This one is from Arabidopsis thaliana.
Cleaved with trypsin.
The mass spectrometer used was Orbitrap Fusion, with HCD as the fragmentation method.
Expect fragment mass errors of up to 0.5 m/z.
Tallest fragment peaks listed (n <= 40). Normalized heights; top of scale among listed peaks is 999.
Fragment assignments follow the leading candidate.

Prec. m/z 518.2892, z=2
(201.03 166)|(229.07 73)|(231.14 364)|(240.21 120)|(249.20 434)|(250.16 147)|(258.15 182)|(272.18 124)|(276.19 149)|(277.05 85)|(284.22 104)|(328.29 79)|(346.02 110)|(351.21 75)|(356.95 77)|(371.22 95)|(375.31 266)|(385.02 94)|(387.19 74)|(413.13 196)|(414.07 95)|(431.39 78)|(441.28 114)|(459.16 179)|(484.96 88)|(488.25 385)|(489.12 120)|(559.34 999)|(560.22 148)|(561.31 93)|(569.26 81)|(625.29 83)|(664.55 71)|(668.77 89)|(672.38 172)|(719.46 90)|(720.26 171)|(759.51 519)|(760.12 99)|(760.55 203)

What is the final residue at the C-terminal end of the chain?
Lysine, i.e. K.

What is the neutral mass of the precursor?
1034.564 Da, found by subtracting 1.00728 from the m/z and multiplying the difference by 2.

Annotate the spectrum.
276.19 -> y(2)+ | 375.31 -> y(3)+ | 488.25 -> y(4)+ | 559.34 -> y(5)+ | 672.38 -> y(6)+ | 759.51 -> y(7)+ | 258.15 -> y(2)-H2O+ | 346.02 -> b(3)-H2O+ | 459.16 -> b(4)-H2O+ | 249.20 -> a(2)+ | 489.12 -> y(4)+ 13C | 560.22 -> y(5)+ 13C

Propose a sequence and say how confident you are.
EFSLAIVEK (almost certain)

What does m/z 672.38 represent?
The peak at m/z 672.38 is y(6)+: the last 6 residues (LAIVEK), charge 1+.

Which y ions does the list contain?
y2, y3, y4, y5, y6 and y7.